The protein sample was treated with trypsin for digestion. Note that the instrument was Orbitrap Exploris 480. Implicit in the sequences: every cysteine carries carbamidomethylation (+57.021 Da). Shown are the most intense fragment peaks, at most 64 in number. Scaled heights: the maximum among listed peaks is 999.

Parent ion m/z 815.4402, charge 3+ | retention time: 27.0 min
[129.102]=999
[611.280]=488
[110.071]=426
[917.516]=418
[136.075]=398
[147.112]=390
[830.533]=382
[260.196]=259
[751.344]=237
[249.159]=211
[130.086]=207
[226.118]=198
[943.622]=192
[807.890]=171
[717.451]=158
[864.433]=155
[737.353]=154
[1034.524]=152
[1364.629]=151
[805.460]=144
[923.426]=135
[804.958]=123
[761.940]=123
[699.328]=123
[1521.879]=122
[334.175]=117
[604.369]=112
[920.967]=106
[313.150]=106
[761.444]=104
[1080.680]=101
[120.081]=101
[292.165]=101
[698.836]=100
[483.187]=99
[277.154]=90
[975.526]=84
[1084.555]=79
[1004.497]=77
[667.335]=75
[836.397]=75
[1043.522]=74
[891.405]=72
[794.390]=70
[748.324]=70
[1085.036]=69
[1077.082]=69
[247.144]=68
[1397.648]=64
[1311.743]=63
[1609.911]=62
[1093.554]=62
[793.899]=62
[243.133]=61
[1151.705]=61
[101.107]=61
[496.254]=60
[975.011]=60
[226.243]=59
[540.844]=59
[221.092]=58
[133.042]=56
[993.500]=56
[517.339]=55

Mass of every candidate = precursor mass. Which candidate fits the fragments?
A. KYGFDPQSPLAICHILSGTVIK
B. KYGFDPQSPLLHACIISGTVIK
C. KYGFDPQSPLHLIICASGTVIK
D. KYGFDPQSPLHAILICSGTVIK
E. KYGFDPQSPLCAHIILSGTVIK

E

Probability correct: 99%
Matched peaks: {"a1": 101.11, "H immonium": 110.07, "F immonium": 120.08, "y1-H2O": 129.10, "y1-NH3": 130.09, "C(cam) immonium": 133.04, "Y immonium": 136.08, "y1": 147.11, "int YG": 221.09, "int PQ": 226.12, "y2": 260.20, "b2": 292.17, "int PQS": 313.15, "int YGFD": 483.19, "b4": 496.25, "y5": 517.34, "y10 2+": 540.84, "y6": 604.37, "b5": 611.28, "y7": 717.45, "b13 2+": 751.34, "y14 2+": 761.44, "y14 2+ M+1": 761.94, "y15 2+": 804.96, "y15 2+ M+1": 805.46, "b14 2+": 807.89, "y8": 830.53, "b7": 836.40, "b15 2+": 864.43, "y17 2+": 917.52, "b16 2+": 920.97, "b8": 923.43, "y9": 943.62, "b19-H2O 2+": 1034.52, "b19 2+": 1043.52, "y20 2+": 1077.08, "y10": 1080.68, "b20-NH3 2+": 1084.56, "y11": 1151.71, "y12": 1311.74, "b12": 1364.63, "y14": 1521.88}